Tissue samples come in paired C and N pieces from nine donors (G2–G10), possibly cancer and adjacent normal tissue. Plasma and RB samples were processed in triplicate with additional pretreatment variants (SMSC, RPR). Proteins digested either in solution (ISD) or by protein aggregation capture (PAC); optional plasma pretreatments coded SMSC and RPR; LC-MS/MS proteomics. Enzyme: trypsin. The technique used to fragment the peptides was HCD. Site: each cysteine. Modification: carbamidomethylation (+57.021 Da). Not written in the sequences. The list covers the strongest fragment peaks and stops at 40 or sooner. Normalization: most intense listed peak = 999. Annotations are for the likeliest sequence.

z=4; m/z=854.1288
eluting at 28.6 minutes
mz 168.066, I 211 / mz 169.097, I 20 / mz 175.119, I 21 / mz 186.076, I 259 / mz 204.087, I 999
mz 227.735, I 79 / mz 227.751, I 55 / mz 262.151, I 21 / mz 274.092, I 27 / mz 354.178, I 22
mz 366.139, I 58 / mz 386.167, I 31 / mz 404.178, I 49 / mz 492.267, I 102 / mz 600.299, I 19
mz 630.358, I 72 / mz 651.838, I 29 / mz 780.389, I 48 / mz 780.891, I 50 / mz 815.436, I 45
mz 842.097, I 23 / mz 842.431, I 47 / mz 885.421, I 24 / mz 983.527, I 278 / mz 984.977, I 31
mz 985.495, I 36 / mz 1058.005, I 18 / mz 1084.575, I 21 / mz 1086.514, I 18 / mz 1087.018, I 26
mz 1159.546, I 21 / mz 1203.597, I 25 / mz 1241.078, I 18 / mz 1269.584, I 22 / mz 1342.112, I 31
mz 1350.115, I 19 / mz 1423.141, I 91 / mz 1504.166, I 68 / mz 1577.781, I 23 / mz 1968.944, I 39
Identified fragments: none made
Peptide matches: no reliable match